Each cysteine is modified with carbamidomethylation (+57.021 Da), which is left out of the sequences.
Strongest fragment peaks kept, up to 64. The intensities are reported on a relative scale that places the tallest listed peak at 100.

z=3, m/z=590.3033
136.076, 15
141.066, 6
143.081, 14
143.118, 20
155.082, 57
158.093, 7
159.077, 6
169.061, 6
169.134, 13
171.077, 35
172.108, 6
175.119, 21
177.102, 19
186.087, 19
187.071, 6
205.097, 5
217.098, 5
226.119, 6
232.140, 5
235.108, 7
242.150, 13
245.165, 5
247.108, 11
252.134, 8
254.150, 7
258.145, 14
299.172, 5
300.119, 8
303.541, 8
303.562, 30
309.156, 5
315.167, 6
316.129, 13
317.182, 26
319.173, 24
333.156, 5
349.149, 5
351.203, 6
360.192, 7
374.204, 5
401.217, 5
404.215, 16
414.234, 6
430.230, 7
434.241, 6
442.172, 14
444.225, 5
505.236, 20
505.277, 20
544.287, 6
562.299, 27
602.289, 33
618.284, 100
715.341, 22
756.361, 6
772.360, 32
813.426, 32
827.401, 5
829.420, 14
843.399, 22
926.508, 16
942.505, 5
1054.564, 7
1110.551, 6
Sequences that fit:
* GPPGPVGPPGLAGPP(+15.99)GESGR	70%
* none of these	30%
Measured neutral mass: 1767.888 Da
Peak annotations:
ion	m/z
internal P(+15.99)G-CO	143.08
b(2)	155.08
y(1)-NH3	158.09
internal GE-CO	159.08
internal GE-H2O	169.06
internal P(+15.99)G	171.08
y(1)	175.12
internal GE	187.07
internal AGP	226.12
y(2)	232.14
internal GLA	242.15
b(3)	252.13
internal GPV	254.15
internal GLAG	299.17
internal P(+15.99)GE	300.12
b(4)	309.16
y(3)	319.17
internal PGPV	351.20
y(5)	505.24
b(6)	505.28
b(7)-H2O	544.29
b(7)	562.30
y(6)	618.28
y(7)	715.34
y(8)	772.36
b(10)	813.43
y(9)	843.40
b(11)	926.51
b(13)	1054.56
y(12)	1110.55

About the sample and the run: Sample organism: Equus caballus. Sample details: material: dentin. Cleavage enzyme: trypsin. Mass spectrometer: Q Exactive HF.